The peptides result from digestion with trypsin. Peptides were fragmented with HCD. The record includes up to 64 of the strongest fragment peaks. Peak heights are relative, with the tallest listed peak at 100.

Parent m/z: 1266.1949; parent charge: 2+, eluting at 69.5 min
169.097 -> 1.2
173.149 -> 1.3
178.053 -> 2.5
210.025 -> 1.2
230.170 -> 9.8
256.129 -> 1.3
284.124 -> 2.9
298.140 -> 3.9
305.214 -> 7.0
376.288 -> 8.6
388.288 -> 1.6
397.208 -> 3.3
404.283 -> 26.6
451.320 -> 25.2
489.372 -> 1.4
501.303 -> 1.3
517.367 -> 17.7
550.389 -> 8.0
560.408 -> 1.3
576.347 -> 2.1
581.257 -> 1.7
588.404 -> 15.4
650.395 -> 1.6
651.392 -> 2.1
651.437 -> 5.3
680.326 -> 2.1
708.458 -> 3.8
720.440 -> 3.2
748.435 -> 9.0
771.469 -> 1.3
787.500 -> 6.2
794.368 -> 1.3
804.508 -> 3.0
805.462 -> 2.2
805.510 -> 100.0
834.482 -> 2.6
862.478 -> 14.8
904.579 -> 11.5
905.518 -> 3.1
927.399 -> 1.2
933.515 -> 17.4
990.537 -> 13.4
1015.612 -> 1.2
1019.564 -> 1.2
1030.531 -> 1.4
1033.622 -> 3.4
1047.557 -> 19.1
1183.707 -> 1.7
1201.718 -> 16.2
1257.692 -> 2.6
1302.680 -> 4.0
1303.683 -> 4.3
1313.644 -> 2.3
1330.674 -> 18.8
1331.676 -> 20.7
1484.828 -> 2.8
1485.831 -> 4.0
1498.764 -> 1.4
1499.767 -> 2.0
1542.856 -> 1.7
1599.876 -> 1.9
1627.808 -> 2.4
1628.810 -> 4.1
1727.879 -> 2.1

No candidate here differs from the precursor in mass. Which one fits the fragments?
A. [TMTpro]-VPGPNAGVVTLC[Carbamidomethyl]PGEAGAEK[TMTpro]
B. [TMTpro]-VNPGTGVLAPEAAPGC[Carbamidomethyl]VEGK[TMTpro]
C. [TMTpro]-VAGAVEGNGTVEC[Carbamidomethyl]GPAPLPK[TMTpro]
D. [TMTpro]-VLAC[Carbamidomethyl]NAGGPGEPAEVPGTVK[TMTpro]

The answer is [TMTpro]-VLAC[Carbamidomethyl]NAGGPGEPAEVPGTVK[TMTpro], option D. Ion matches (b and y): 3 for A, 2 for B, 2 for C and 20 for D.

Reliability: confident
Ions assigned: 169.097 (int PA), 256.129 (int PGT), 284.124 (int PGE), 298.140 (int EPA), 305.214 (tag ion), 376.288 (a1), 397.208 (int PAEV), 404.283 (b1), 451.320 (y1), 489.372 (a2), 517.367 (b2), 550.389 (y2), 560.408 (a3), 581.257 (int PGEPAE), 588.404 (b3), 651.437 (y3), 708.458 (y4), 720.440 (a4), 748.435 (b4), 787.500 (y5-H2O), 805.510 (y5), 834.482 (a5), 862.478 (b5), 904.579 (y6), 905.518 (a6), 933.515 (b6), 990.537 (b7), 1015.612 (y7-H2O), 1019.564 (a8), 1030.531 (b8-NH3), 1033.622 (y7), 1047.557 (b8), 1183.707 (y9-H2O), 1201.718 (y9), 1302.680 (a11), 1303.683 (a11 13C), 1313.644 (b11-NH3), 1330.674 (b11), 1331.676 (b11 13C), 1484.828 (y12), 1485.831 (y12 13C), 1498.764 (b13), 1499.767 (b13 13C), 1627.808 (b14), 1628.810 (b14 13C)